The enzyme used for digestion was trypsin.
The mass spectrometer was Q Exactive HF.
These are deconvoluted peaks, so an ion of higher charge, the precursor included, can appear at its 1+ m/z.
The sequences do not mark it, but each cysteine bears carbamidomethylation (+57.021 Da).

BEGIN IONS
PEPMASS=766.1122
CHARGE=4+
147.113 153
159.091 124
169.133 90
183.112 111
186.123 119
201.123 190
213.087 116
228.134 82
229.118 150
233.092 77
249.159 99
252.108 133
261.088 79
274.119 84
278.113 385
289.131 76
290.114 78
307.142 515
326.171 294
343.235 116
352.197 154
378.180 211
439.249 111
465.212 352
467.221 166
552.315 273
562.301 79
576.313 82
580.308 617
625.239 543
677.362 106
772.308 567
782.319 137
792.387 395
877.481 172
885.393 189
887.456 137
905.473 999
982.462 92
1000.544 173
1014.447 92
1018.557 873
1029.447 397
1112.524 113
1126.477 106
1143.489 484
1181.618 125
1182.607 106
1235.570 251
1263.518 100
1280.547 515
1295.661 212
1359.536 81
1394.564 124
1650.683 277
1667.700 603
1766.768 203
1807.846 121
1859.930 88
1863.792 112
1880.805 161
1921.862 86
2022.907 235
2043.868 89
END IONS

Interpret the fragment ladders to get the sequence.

The uncharged mass of the precursor at m/z 766.1122 (4+) is 3060.420 Da.

y ions read from the C-terminal end; the starting point is water plus a proton (19.018):
y1 147.113: +128.095 = K
y2 307.142: +160.029 = C(+57.02)
y3 378.180: +71.038 = A
y4 465.212: +87.032 = S
y5 625.239: +160.027 = C(+57.02)
y6 772.308: +147.069 = F
y7 885.393: +113.085 = L/I
y9 1029.447: +144.054 = maybe G + S; order not shown
y10 1143.489: +114.042 = N
y11 1280.547: +137.058 = H
y? 1667.700: +387.153 = a stretch of undetermined residues
y? 1766.768: +99.068 = V
y? 1880.805: +114.037 = N
y? 2043.868: +163.063 = Y
The gap from the last y ion to the whole peptide (MH+) is 1017.56, which corresponds to a stretch of undetermined residues

b ions: N-terminus first, starting mass one proton (1.007):
b2 229.118: +228.111 = maybe D + L/I, or E + V, or M + P; order not shown
b? 580.308: +351.190 = a stretch of undetermined residues
b? 677.362: +97.054 = P
b? 792.387: +115.025 = D
b? 905.473: +113.086 = L/I
b? 1018.557: +113.084 = L/I
b? 1181.618: +163.061 = Y
b? 1295.661: +114.043 = N

Partial sequence: <228.111><351.190>PDLLYNV<387.153>HN<144.054>LFCSACK. L stands for leucine or isoleucine, which have the same mass.

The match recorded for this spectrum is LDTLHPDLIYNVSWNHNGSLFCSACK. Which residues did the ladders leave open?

- LD: calculated 228.111, observed 228.111
- TLH: calculated 351.191, observed 351.190
- SWN: calculated 387.154, observed 387.153
- GS: calculated 144.053, observed 144.054
Its calculated mass is 3060.422 Da, and the precursor gives 3060.420.

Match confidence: 98%
Marked peaks:
  147.113 y1
  159.091 immonium W
  201.123 a2
  213.087 int. PD
  229.118 b2
  252.108 int. NH
  274.119 int. SW
  278.113 int. YN
  289.131 y2-H2O
  290.114 y2-NH3
  307.142 y2
  326.171 int. PDL
  352.197 int. TLH
  378.180 y3
  465.212 y4
  467.221 int. DTLH
  552.315 a5
  562.301 b5-H2O
  580.308 b5
  625.239 y5
  677.362 b6
  772.308 y6
  782.319 y13-NH3²⁺
  792.387 b7
  877.481 a8
  885.393 y7
  887.456 b8-H2O
  905.473 b8
  1000.544 b9-H2O
  1018.557 b9
  1029.447 y9
  1143.489 y10
  1181.618 b10
  1263.518 y11-NH3
  1280.547 y11
  1295.661 b11
  1650.683 y14-NH3
  1667.700 y14
  1766.768 y15
  1863.792 y16-NH3
  1880.805 y16
  2043.868 y17